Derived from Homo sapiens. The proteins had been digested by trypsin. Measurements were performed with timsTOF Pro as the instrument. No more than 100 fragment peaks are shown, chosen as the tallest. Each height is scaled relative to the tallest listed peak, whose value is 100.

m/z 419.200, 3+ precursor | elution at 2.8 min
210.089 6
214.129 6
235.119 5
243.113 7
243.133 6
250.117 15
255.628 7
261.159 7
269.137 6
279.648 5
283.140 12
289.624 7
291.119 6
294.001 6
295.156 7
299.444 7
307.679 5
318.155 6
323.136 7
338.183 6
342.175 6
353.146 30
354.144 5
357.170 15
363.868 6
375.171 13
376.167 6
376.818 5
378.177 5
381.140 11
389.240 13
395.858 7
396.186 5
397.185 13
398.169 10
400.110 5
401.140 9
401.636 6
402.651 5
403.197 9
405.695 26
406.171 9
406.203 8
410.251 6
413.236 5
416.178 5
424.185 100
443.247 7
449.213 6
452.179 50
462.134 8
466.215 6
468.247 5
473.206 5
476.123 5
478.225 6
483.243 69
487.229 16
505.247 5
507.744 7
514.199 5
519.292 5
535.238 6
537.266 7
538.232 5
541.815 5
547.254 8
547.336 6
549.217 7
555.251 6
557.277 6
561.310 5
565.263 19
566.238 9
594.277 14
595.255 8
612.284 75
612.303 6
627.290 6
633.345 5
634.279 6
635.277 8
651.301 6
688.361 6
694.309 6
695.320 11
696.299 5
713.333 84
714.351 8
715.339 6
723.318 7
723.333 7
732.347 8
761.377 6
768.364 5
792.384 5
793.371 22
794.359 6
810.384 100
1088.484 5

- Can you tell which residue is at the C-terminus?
  Residue: arginine (R).

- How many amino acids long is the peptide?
  11 residues long.

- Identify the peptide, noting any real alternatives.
  APNYPTEGNHR (99%)

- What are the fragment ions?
  b3 283.140 | y6^2 357.170 | y7-NH3^2 397.185 | y7^2 405.695 | y4-NH3 466.215 | y8-H2O^2 478.225 | y4 483.243 | y8^2 487.229 | y9-H2O^2 535.238 | y5-H2O 594.277 | y5-NH3 595.255 | y5 612.284 | y6-H2O 695.320 | y6-NH3 696.299 | y6 713.333 | y7 810.384

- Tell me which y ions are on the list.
  y4, y5, y6, y7 and y8.